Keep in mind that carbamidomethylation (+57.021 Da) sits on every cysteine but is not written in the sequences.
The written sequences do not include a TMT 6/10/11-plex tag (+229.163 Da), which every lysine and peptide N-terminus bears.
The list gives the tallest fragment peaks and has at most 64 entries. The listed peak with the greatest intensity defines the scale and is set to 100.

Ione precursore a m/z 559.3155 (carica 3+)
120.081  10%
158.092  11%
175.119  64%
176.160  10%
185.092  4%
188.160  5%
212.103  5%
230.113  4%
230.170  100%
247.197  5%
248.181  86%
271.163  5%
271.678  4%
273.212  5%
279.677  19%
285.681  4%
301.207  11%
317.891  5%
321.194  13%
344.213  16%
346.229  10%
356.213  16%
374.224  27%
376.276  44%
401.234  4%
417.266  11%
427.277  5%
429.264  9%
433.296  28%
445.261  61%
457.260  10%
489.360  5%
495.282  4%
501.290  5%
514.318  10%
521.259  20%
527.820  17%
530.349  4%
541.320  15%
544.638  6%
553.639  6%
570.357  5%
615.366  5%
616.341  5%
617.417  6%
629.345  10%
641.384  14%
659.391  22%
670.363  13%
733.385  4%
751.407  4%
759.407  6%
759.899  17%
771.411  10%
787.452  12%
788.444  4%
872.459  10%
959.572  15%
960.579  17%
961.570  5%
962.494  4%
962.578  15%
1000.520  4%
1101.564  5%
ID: NTLTQTTENLRR - 99%
PTMs: only the fixed ones
Chemical formula: C66[13C]4H123N22[15N]O24
Calculated mass: 1674.9216 Da
Precursor error: +1.8 ppm
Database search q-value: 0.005
Residues whose order the peaks leave open: L3-T4, T7-E8, N9-R11
Interpreted peaks:
120.081  10% (?)
158.092  11% (y1-NH3)
175.119  64% (y1)
176.160  10% (?)
185.092  4% (?)
188.160  5% (?)
212.103  5% (?)
230.113  4% (?)
230.170  100% (tag ion)
247.197  5% (?)
248.181  86% (?)
271.163  5% (y4-NH3++)
271.678  4% (?)
273.212  5% (?)
279.677  19% (y4++)
285.681  4% (?)
301.207  11% (?)
317.891  5% (?)
321.194  13% (?)
344.213  16% (b1)
346.229  10% (?)
356.213  16% (?)
374.224  27% (?)
376.276  44% (?)
401.234  4% (?)
417.266  11% (a2)
427.277  5% (y3-NH3)
429.264  9% (?)
433.296  28% (?)
445.261  61% (b2)
457.260  10% (?)
489.360  5% (?)
495.282  4% (?)
501.290  5% (?)
514.318  10% (?)
521.259  20% (?)
527.820  17% (?)
530.349  4% (a3)
541.320  15% (b3-NH3)
544.638  6% (?)
553.639  6% (parent-NH3+++)
570.357  5% (?)
615.366  5% (?)
616.341  5% (y10++)
617.417  6% (?)
629.345  10% (?)
641.384  14% (b4-H2O)
659.391  22% (b4)
670.363  13% (y5-NH3)
733.385  4% (?)
751.407  4% (b11++)
759.407  6% (?)
759.899  17% (?)
771.411  10% (y6-NH3)
787.452  12% (b5)
788.444  4% (y6)
872.459  10% (y7-NH3)
959.572  15% (?)
960.579  17% (?)
961.570  5% (?)
962.494  4% (?)
962.578  15% (?)
1000.520  4% (y8-NH3)
1101.564  5% (b8-NH3)

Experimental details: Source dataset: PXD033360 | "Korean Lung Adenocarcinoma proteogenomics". The sample was taken from Homo sapiens. The sample: material: lung tissue; clinical group: never-smoker lung adenocarcinoma without EGFR or ALK alteration; extract: tryptic peptides, high-pH reversed-phase fraction, global proteome; fraction: 15. Proteolytic enzyme: trypsin. Spectra were acquired by HCD fragmentation; the instrument was Q Exactive.